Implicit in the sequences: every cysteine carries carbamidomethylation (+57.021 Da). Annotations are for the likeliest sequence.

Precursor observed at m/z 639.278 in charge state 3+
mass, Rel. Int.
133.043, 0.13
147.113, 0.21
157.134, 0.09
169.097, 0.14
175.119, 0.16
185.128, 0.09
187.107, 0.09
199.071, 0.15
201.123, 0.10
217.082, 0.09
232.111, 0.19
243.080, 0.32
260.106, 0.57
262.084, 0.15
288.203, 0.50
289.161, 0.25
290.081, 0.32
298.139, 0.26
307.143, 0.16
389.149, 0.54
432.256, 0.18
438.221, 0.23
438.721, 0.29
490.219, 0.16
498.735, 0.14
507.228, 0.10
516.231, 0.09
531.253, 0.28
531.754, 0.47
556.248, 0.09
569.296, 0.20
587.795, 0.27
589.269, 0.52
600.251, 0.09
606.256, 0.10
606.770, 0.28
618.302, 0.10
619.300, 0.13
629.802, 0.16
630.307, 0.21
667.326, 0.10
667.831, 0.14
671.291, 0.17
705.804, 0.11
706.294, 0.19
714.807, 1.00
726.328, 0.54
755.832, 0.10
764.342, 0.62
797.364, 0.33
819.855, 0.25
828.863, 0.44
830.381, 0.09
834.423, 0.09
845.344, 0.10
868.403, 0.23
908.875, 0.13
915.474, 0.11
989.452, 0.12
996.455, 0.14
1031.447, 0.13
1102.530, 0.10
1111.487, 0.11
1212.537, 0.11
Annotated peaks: imm. C(cam) at 133.043; VS-H2O internal at 169.097; y1 at 175.119; VS internal at 187.107; SE-H2O internal at 199.071; SE internal at 217.082; a2 at 232.111; b2 at 260.106; CE-CO internal at 262.084; y2 at 289.161; CE internal at 290.081; b3 at 389.149; y9-NH3 2+ at 490.219; y9 2+ at 498.735; y10 2+ at 556.248; y5 at 589.269; y16 3+ at 606.256; y11 2+ at 606.770; y12 2+ at 671.291; y13-H2O 2+ at 705.804; y13-NH3 2+ at 706.294; y13 2+ at 714.807; y6 at 726.328; y14-NH3 2+ at 755.832; y14 2+ at 764.342; y7 at 797.364; y15-H2O 2+ at 819.855; y15 2+ at 828.863; y8 at 868.403; y16 2+ at 908.875; y9 at 996.455; y10 at 1111.487; y11 at 1212.537
Peptide: VCEVSETDQAAHGNENR, probability 0.99
PTMs: only the fixed ones
Chemical formula: C74H118N26O32S
Monoisotopic mass: 1914.8126 Da
Protein match: Uncharacterized protein (NEMVEDRAFT_v1g208419, A7S8I0)
Residues: 120-136
Species: Nematostella vectensis
Neutral mass: 1914.812 Da

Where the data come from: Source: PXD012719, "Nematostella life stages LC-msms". The sample comes from Nematostella vectensis. Digestion protease: trypsin. Instrument used: Q Exactive. Fragmentation used: HCD.